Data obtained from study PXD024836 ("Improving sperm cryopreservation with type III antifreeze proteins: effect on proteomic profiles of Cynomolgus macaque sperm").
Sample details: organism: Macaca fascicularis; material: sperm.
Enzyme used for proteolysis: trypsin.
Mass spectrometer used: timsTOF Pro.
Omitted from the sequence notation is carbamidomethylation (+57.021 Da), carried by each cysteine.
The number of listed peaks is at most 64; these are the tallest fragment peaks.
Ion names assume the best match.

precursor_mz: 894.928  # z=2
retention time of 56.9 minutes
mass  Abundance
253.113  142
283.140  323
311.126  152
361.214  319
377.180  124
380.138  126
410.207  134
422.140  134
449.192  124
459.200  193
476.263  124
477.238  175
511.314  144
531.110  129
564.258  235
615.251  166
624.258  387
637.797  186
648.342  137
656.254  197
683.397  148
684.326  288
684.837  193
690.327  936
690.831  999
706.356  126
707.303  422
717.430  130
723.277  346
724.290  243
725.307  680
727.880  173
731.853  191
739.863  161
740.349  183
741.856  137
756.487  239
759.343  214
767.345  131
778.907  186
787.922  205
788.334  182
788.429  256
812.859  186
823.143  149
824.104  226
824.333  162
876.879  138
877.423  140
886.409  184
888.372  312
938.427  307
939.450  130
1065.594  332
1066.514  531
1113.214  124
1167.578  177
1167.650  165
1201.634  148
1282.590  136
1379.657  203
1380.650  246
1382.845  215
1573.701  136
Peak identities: 361.214: y3+ +VSR | 938.427: y8+ | 1066.514: y9+ +K | 1167.578: y10+ +T | 1282.590: y11+ +D | 1379.657: y12+ +P | 690.327: y12++ | 739.863: y13++ +V | 410.207: b3+ +FYV | 283.140: a2+ | 886.409: precursor-NH3++ | 690.831: y12++ isotope | 1380.650: y12+ isotope
Proposed peptides:
#1 FYVPDTKPSMFDVSR (confidence 0.90)
PTMs: none
Intensity explained: 32%
Cleavages seen: 7 of 14
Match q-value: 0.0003
Measured neutral mass: 1787.841 Da
Termini: one end was not made by the enzyme
Order not fixed by the main ion series: F1-Y2, P8-D12, V13-R15